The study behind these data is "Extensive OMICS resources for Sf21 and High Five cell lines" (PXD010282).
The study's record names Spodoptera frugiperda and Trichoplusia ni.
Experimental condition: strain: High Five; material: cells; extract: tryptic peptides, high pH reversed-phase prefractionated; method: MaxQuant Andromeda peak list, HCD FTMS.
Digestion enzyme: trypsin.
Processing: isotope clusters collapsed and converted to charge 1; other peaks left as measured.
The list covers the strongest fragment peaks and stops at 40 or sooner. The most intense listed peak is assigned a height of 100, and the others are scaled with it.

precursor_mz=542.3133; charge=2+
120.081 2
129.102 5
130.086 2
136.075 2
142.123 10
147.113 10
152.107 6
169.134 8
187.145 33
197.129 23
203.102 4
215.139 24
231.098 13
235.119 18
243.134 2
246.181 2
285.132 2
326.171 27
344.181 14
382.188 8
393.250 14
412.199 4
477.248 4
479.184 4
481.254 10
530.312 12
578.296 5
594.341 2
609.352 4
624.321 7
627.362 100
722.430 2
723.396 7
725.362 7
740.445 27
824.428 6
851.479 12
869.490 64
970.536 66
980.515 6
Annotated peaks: [(120.081, "immonium F"), (129.102, "y1-18"), (130.086, "y1-17"), (147.113, "y1"), (187.145, "a2"), (197.129, "b2-18"), (203.102, "internal TE-28"), (215.139, "b2"), (231.098, "internal TE"), (235.119, "internal PH"), (243.134, "internal EL"), (246.181, "y2"), (326.171, "b3-18"), (344.181, "b3"), (382.188, "internal PHF"), (393.250, "y3"), (477.248, "internal ELPH"), (481.254, "internal PHFV"), (530.312, "y4"), (627.362, "y5"), (740.445, "y6"), (851.479, "y7-18"), (869.490, "y7"), (970.536, "y8")]
Potential peptides: {"LTELPHFVK": "99%"}
Modifications: none
Chemical formula: C52H82N12O13
Calculated monoisotopic mass: 1082.6124 Da
Precursor mass error: -0.4 ppm
Explained intensity: 86%
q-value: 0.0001
From protein: Uncharacterized protein LOC113502771 (LOC113502771, A0A7E5WHU1)
Species: Trichoplusia ni
Neutral mass: 1082.612 Da
Order taken from the database: none